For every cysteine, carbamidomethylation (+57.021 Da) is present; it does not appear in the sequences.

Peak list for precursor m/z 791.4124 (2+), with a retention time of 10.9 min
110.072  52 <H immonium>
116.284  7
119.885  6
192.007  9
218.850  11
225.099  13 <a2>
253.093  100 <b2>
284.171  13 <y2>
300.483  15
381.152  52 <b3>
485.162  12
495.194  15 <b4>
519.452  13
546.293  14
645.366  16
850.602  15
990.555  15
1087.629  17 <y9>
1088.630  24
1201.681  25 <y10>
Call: DHQNPLILETHHK
Confidence: high
Calculated monoisotopic mass: 1580.8059 Da
Bond coverage: 4 of 12
Protein match: Glucose-6-phosphate 1-dehydrogenase (zwf, A0A1Q9J8N1)
Residues: 345-357
Taxon: Helicobacter pylori
Order not fixed by the main ion series: D1-H2, P5-H11, H12-K13

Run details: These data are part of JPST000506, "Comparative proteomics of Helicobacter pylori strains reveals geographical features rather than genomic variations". Sample details: organism: Helicobacter pylori. Digestion protease: trypsin.